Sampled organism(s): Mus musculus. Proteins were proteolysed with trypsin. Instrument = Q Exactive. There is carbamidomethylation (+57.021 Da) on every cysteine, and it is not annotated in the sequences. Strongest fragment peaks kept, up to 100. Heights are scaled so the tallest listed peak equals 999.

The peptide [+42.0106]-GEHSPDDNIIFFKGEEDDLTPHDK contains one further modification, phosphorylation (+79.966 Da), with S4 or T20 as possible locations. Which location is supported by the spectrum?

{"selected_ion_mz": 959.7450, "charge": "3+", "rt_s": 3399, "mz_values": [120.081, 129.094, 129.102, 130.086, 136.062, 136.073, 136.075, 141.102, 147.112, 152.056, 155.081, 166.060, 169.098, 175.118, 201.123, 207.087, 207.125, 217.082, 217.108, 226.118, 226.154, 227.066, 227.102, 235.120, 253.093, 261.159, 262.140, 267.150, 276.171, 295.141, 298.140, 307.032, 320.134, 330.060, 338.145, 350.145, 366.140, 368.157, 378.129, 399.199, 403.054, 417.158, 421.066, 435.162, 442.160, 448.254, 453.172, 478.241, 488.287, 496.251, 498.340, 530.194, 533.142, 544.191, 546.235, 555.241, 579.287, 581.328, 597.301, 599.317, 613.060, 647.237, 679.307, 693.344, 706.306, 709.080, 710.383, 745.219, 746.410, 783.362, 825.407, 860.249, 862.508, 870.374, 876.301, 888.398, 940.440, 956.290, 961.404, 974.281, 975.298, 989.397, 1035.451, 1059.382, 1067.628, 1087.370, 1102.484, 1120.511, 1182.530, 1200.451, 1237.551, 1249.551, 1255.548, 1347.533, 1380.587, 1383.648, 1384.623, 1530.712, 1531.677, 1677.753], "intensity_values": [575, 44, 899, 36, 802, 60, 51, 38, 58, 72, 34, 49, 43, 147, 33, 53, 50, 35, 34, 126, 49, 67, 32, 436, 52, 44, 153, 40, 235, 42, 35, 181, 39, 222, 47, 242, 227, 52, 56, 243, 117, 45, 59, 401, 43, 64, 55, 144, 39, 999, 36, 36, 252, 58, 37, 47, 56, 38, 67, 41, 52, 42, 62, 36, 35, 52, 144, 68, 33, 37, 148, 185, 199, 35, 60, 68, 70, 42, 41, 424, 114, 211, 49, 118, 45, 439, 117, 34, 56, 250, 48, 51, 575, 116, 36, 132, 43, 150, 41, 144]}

S4 carries the modification: [+42.0106]-GEHS[+79.9663]PDDNIIFFKGEEDDLTPHDK. The evidence from b8 at 974.281, b9 at 1087.370 and y11 at 1255.548 fits S4 and not T20.

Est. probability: 0.99
Marked peaks:
120.081: imm F
129.102: y1-H2O
130.086: y1-NH3
147.112: y1
207.125: internal-PH-CO
235.120: internal-PH
253.093: internal-HD
261.159: internal-IF
262.140: y2
267.150: internal-FF-CO
276.171: internal-FK
295.141: internal-FF
338.145: a3
350.145: internal-PHD
366.140: b3
399.199: y3
435.162: b4-H3PO4
442.160: internal-PDDN
478.241: y4-H2O
488.287: internal-NIIF
496.251: y4
533.142: b4
544.191: b9++
555.241: internal-PDDNI
579.287: y5-H2O
597.301: y5
647.237: b6-H3PO4
693.344: y6-NH3
710.383: y6
745.219: b6
825.407: y7
860.249: b7
876.301: b8-H3PO4
940.440: y8
956.290: b8-H2O
974.281: b8
989.397: b9-H3PO4
1035.451: b18-H3PO4++
1059.382: a9
1087.370: b9
1102.484: b10-H3PO4
1200.451: b10
1237.551: y11-H2O
1249.551: b11-H3PO4
1255.548: y11
1347.533: b11
1380.587: y23-H2O++
1383.648: y12
1530.712: y13
1677.753: y14